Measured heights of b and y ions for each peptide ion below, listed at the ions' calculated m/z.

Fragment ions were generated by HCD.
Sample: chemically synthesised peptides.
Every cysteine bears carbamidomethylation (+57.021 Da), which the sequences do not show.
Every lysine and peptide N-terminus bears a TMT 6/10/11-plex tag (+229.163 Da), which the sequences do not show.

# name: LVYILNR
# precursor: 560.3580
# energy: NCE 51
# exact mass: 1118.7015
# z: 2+
           mz Abundance [%]    assignment
-----------------------------------------
      175.119            53            y1
      289.162             9            y2
      343.254            87            b1
      402.246             7            y3
      442.323           100            b2
      515.330             5            y4
      605.386            53            b3
      678.393             4            y5
      718.470             4            b4
      777.462             3            y6

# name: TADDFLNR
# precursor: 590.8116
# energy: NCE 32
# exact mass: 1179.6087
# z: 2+
           mz Abundance [%]    assignment
-----------------------------------------
      175.119            37            y1
      289.162             4            y2
      331.218            11            b1
      402.255             6            b2
      517.282            45            b3
      549.314            83            y4
      632.309           100            b4
      664.341            38            y5
      779.377            50            b5
      850.405            13            y7
      892.461            22            b6
     1006.504            20            b7

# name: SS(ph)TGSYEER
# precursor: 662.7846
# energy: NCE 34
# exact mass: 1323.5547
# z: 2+
           mz Abundance [%]    assignment
-----------------------------------------
      175.119            64            y1
      304.162           100            y2
      317.202            23            b1
      433.204             5            y3
      484.201            12            b2
      642.270             6            b4
      683.299             6            y5
      729.302             3            b5
      740.321            15            y6
      841.369            36            y7
      892.365             6            b6
     1021.408            17            b7
     1150.450             6            b8

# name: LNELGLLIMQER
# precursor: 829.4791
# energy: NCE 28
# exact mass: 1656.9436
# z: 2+
           mz Abundance [%]    assignment
-----------------------------------------
      175.119           100            y1
      304.162            10            y2
      343.254            94            b1
      432.220            18            y3
      457.297            24            b2
      563.261            27            y4
      586.340            72            b3
      676.345            28            y5
      699.424            58            b4
      756.445            26            b5
      789.429            28            y6
      869.529            51            b6
      902.513            12            y7
      959.534            37            y8
      982.613            48            b7
     1072.618            40            y9
     1095.698            35            b8
     1315.704            39           y11
     1483.839            13           b11

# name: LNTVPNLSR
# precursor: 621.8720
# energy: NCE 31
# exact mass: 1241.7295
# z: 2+
           mz Abundance [%]    assignment
-----------------------------------------
      175.119            33            y1
      343.254            33            b1
      457.297             8            b2
      558.345            25            b3
      586.331            33            y5
      657.413           100            b4
      685.399             8            y6
      786.447            17            y7
      868.509            25            b6
      900.490            50            y8
      981.593             8            b7
     1068.625            17            b8

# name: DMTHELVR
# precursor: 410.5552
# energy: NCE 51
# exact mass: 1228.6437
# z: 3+
           mz Abundance [%]    assignment
-----------------------------------------
      175.119            33            y1
      274.187             6            y2
      345.197           100            b1
      387.271             7            y3
      476.238            17            b2
      516.314             6            y4
      577.285             6            b3

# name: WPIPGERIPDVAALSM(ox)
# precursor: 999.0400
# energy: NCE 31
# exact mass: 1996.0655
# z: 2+
           mz Abundance [%]    assignment
-----------------------------------------
      166.053             6            y1
      253.085            16            y2
      366.169             4            y3
      416.250           100            b1
      437.206             2            y4
      513.302             5            b2
      626.386            26            b3
      695.888            32       b10(2+)
      745.422             3       b11(2+)
      780.940             7       b12(2+)
      816.459            23       b13(2+)
      873.001            19       b14(2+)
      909.503             3            b6
      916.517            11       b15(2+)
     1178.688             2            b8
     1371.694             7           y13
     1581.830            15           y15

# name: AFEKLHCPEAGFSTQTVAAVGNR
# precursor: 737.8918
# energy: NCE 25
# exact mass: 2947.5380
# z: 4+
           mz Abundance [%]    assignment
-----------------------------------------
      175.119             3            y1
      289.162             4            y2
      343.701             3        y7(2+)
      346.183            30            y3
      445.252            25            y4
      448.921             5        b7(3+)
      458.254             6        y9(2+)
      508.778             3       y10(2+)
      516.289            44            y5
      524.287             9        b9(3+)
      547.966            13       b10(3+)
      566.973            14       b11(3+)
      587.326           100            y6
      592.863             9        b6(2+)
      615.996            26       b12(3+)
      645.006            23       b13(3+)
      672.879            15        b7(2+)
      678.689            14       b14(3+)
      686.394            48            y7
      721.375            60       b15(3+)
      755.058            71       b16(3+)
      785.926             6        b9(2+)
      787.442            59            y8
      788.080            18       b17(3+)
      802.905             3       y16(2+)
      811.759            40       b18(3+)
      821.445            10       b10(2+)
      835.438            25       b19(3+)
      849.956            11       b11(2+)
      868.461             4       b20(3+)
      915.501            24            y9
      923.490            27       b12(2+)
      967.006            14       b13(2+)
     1016.548             9           y10
     1017.530            15       b14(2+)
     1081.559            13       b15(2+)
     1103.580            10           y11
     1132.083             7       b16(2+)